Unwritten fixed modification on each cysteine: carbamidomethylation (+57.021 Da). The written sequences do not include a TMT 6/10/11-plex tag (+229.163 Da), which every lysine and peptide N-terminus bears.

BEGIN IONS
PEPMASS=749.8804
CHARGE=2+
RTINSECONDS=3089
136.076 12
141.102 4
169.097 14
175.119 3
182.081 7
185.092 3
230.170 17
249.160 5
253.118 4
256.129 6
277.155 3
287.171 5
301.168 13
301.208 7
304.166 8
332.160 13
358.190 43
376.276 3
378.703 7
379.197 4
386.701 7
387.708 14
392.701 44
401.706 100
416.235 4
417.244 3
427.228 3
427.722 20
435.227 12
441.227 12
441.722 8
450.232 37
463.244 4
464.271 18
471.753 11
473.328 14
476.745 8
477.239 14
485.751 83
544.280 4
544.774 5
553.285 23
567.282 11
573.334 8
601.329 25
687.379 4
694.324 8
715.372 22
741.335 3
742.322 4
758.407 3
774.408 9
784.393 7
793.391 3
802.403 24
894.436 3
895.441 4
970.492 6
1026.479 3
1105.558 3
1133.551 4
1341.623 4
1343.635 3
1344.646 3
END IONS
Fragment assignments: {"immonium Y": 136.076, "int(PA-CO)": 141.102, "int(PA)": 169.097, "y1": 182.081, "int(SP)": 185.092, "cleaved tag": 230.170, "int(YL-CO)": 249.160, "y2": 253.118, "int(SPA)": 256.129, "int(YL)": 277.155, "b1": 301.208, "int(PAY)": 332.160, "b5-H2O²⁺": 392.701, "b5²⁺": 401.706, "b6-H2O²⁺": 441.227, "b6-NH3²⁺": 441.722, "b6²⁺": 450.232, "b2": 464.271, "b7-H2O²⁺": 476.745, "b7-NH3²⁺": 477.239, "b7²⁺": 485.751, "b8²⁺": 567.282, "a3": 573.334, "b3": 601.329, "a4": 687.379, "b4": 715.372, "a5": 774.408, "y7": 784.393, "b5": 802.403, "b7": 970.492, "a8": 1105.558, "b8": 1133.551}
Proposed sequence: AYHNSPAYLAY
Confidence: high
Formula: C68[13C]4H100N15[15N]O19; Precursor error: +0.5 ppm; Cleavages seen: 10 of 10; Observed mass: 1497.746 Da; Peptide ends: one end was not made by the enzyme; Order not shown by the fragments: none

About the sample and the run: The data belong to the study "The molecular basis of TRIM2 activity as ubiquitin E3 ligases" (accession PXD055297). Species in the dataset: Homo sapiens and Mus musculus. Sample details: method: TMT isobaric labelling, high pH reversed-phase fractionation, nanoLC-MS/MS DDA; fraction: fraction 10. Digestion of the proteins employed trypsin. Which fragmentation method? HCD.